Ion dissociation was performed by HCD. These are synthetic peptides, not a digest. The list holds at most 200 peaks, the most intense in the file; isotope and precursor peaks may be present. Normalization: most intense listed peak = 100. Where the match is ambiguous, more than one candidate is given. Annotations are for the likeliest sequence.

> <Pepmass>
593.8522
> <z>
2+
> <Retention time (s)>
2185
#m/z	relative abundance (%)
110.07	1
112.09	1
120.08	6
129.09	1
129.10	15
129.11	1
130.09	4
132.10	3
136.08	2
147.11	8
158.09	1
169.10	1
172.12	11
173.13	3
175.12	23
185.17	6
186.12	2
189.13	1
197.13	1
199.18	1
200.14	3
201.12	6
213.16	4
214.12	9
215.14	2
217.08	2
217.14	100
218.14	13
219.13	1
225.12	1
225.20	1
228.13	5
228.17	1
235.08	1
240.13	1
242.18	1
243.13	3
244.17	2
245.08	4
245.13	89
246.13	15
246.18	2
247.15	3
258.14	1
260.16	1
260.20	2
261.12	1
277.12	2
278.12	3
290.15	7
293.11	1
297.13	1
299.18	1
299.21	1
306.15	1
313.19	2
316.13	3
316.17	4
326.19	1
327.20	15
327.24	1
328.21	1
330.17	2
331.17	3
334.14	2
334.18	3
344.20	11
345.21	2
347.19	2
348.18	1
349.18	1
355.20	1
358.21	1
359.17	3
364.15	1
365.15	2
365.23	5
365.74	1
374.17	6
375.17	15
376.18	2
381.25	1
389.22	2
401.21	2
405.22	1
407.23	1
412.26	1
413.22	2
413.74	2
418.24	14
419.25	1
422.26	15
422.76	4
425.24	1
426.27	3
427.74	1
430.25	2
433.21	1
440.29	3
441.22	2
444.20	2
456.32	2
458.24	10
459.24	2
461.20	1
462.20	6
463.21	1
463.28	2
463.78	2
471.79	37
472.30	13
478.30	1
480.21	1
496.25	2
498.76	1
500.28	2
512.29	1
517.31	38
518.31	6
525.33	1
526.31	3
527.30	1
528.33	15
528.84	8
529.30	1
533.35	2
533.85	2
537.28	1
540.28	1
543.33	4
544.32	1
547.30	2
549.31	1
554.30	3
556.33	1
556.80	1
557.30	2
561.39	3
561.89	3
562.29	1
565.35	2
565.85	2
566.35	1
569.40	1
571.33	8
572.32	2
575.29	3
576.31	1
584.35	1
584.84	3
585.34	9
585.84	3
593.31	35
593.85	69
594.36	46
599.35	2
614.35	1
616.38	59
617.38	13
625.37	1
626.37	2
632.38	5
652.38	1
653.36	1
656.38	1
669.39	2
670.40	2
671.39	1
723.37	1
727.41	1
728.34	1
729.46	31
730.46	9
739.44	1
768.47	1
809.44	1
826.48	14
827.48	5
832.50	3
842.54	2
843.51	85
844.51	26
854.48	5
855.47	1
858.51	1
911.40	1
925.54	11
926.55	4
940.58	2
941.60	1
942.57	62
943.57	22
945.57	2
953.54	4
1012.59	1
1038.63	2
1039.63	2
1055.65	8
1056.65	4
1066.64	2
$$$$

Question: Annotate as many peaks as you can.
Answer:
175.12 → y1
290.15 → y2
418.24 → y3
517.31 → y4
616.38 → y5
729.46 → y6
365.23 → y6^2+
843.51 → y7
422.26 → y7^2+
942.57 → y8
471.79 → y8^2+
1055.65 → y9
528.33 → y9^2+
245.13 → b2
344.20 → b3
458.24 → b4
571.33 → b5
670.40 → b6
1012.59 → b9
158.09 → y1-NH3
401.21 → y3-NH3
500.28 → y4-NH3
599.35 → y5-NH3
826.48 → y7-NH3
413.74 → y7-NH3^2+
925.54 → y8-NH3
1038.63 → y9-NH3
326.19 → b3-H2O
441.22 → b4-NH3
554.30 → b5-NH3
653.36 → b6-NH3
217.14 → a2
430.25 → a4
543.33 → a5
584.84 → precursor-H2O^2+
585.34 → precursor-NH3^2+
593.85 → precursor^2+
185.17 → internal LV-CO
186.12 → internal VN-CO
200.14 → internal NL-CO
213.16 → internal LV
214.12 → internal VN
228.13 → internal NL
228.17 → internal VK
327.20 → internal LVN
426.27 → internal VNLV
440.29 → internal LVNL
112.09 → Imm-R-NH3
129.11 → Imm-R
218.14 → a2 isotope
246.13 → b2 isotope
328.21 → internal LVN isotope
345.21 → b3 isotope
365.74 → y6^2+ isotope
422.76 → y7^2+ isotope
459.24 → b4 isotope
472.30 → y8^2+ isotope
518.31 → y4 isotope
528.84 → y9^2+ isotope
585.84 → precursor-NH3^2+ isotope
594.36 → precursor^2+ isotope
617.38 → y5 isotope
730.46 → y6 isotope
827.48 → y7-NH3 isotope
844.51 → y7 isotope
926.55 → y8-NH3 isotope
943.57 → y8 isotope
1039.63 → y9-NH3 isotope
1056.65 → y9 isotope

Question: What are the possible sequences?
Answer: MLVNLVVKDR
Estimated confidence: 99%

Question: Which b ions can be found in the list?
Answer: b2, b3, b4, b5, b6 and b9.